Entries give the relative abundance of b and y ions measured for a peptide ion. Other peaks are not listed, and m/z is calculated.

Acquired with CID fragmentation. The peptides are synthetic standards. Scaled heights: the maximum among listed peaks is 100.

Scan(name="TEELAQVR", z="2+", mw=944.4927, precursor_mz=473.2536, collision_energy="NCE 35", peakList={715.410: (100, "y6"), 231.098: (41, "b2"), 586.367: (29, "y5"), 360.140: (19, "b3"), 402.246: (16, "y3"), 274.187: (11, "y2"), 544.261: (8, "b5"), 175.119: (7, "y1"), 771.388: (6, "b7"), 672.320: (5, "b6"), 422.730: (2, "y7 2+"), 358.208: (2, "y6 2+"), 844.452: (1, "y7"), 293.687: (1, "y5 2+"), 237.145: (1, "y4 2+")})

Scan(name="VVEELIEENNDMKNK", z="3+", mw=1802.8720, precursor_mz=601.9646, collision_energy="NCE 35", peakList={803.375: (100, "y13 2+"), 852.909: (10, "y14 2+"), 738.854: (9, "y12 2+"), 561.248: (5, "y9 2+"), 570.313: (5, "b5"), 199.144: (4, "b2"), 674.332: (4, "y11 2+"), 617.790: (4, "y10 2+"), 496.727: (2, "y8 2+"), 457.229: (2, "b4"), 683.397: (1, "b6"), 375.184: (1, "y6 2+"), 829.391: (1, "b14 2+"), 328.187: (1, "b3"), 941.483: (1, "b8"), 261.156: (1, "y2"), 992.447: (1, "y8"), 772.369: (1, "b13 2+"), 812.440: (1, "b7"), 1055.526: (1, "b9"), 432.206: (1, "y7 2+"), 749.361: (1, "y6"), 389.251: (1, "y3"), 520.291: (1, "y4"), 863.404: (1, "y7"), 635.318: (1, "y5"), 1121.489: (1, "y9"), 318.163: (1, "y5 2+"), 195.129: (1, "y3 2+"), 1234.573: (1, "y10"), 1415.636: (1, "b12")})

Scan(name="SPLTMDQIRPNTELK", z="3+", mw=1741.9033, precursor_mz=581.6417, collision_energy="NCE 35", peakList={723.375: (100, "y12 2+"), 779.917: (78, "y13 2+"), 570.298: (32, "b10 2+"), 672.851: (24, "y11 2+"), 742.364: (13, "b13 2+"), 549.817: (11, "y9 2+"), 607.330: (10, "y10 2+"), 260.197: (9, "y2"), 298.176: (7, "b3"), 399.224: (5, "b4"), 701.383: (4, "y6"), 521.771: (4, "b9 2+"), 185.092: (3, "b2"), 798.906: (3, "b14 2+"), 429.246: (3, "y7 2+"), 828.443: (3, "y14 2+"), 485.788: (3, "y8 2+"), 645.291: (3, "b6"), 530.264: (2, "b5"), 490.287: (2, "y4"), 773.350: (2, "b7"), 677.843: (1, "b12 2+"), 1042.535: (1, "b9"), 886.434: (1, "b8"), 627.319: (1, "b11 2+"), 604.330: (1, "y5"), 351.195: (1, "y6 2+"), 302.669: (1, "y5 2+"), 1139.588: (1, "b10"), 389.239: (1, "y3"), 195.123: (1, "y3 2+"), 1098.627: (1, "y9"), 1253.631: (1, "b11"), 1483.721: (1, "b13"), 970.568: (1, "y8"), 1213.654: (1, "y10")})

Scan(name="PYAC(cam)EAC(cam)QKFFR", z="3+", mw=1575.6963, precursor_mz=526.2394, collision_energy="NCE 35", peakList={658.797: (100, "y10 2+"), 740.329: (47, "y11 2+"), 623.279: (19, "y9 2+"), 478.742: (14, "y7 2+"), 261.123: (9, "b2"), 469.256: (8, "y3"), 597.351: (4, "y4"), 621.234: (4, "b5"), 443.224: (3, "y6 2+"), 332.160: (3, "b3"), 725.409: (3, "y5"), 543.263: (3, "y8 2+"), 322.187: (3, "y2"), 492.191: (3, "b4"), 692.271: (2, "b6"), 175.119: (2, "y1"), 628.265: (1, "b10 2+"), 956.477: (1, "y7"), 885.440: (1, "y6"), 852.302: (1, "b7"), 235.132: (1, "y3 2+"), 299.179: (1, "y4 2+"), 554.731: (1, "b9 2+"), 363.208: (1, "y5 2+"), 980.360: (1, "b8"), 1085.520: (1, "y8"), 1108.455: (1, "b9"), 1245.550: (1, "y9"), 1255.523: (1, "b10")})